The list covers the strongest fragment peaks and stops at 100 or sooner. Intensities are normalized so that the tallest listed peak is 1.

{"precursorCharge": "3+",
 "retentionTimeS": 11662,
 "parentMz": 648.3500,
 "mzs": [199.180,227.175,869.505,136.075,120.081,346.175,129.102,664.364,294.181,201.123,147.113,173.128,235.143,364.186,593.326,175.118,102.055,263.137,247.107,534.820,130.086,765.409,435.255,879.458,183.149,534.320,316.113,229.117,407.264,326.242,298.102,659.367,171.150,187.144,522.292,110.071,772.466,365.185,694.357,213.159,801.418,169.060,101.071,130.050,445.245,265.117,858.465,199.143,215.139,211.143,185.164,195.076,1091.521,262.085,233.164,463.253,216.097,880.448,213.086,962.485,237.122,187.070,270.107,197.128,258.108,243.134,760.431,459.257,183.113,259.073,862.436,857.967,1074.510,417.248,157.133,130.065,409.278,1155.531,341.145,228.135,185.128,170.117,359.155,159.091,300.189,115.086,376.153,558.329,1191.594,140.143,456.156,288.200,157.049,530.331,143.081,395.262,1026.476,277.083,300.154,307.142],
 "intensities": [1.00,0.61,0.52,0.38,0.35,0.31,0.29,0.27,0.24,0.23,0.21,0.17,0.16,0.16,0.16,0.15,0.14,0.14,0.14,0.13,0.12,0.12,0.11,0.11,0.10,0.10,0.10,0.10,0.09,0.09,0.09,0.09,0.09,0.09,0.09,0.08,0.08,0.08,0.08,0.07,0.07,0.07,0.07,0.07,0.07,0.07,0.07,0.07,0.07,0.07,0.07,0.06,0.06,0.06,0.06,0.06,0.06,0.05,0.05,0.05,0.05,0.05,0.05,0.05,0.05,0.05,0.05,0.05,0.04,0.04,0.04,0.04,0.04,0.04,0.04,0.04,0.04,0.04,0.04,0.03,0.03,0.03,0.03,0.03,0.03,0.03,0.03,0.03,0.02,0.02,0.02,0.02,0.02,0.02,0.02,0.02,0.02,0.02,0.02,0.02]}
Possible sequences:
1) LIVYTVVEM[Oxidation]NTAADIFK - 90%
Mods: oxidation on M9
Intensity explained: 49%
Protein's organism: Homo sapiens
Measured neutral mass: 1942.028 Da
Order not shown by the fragments: Y4-V7, E8-M9
Ion assignments: 102.055 = imm. E, 120.081 = imm. F, 129.102 = y1-H2O, 130.086 = y1-NH3, 136.075 = imm. Y, 147.113 = y1, 199.180 = a2, 227.175 = b2, 258.108 = internal AAD, 294.181 = y2, 300.154 = internal ADI, 300.189 = internal TVV, 326.242 = b3, 346.175 = internal VYT-H2O, 359.155 = internal TAAD, 364.186 = internal VYT, 376.153 = internal VEM[Oxidation], 407.264 = y3, 463.253 = internal VYTV, 522.292 = y4, 593.326 = y5, 664.364 = y6, 765.409 = y7, 862.436 = y8-NH3, 879.458 = y8, 962.485 = y9-CH4SO, 1155.531 = y10

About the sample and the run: The sample was obtained from Homo sapiens. Experimental condition: material: peripheral blood mononuclear cells; treatment: inflammatory stimulation; extract: nuclear proteins; method: Q Exactive LC-MS/MS. Protein cleavage by trypsin. Tandem mass spectra were obtained by HCD.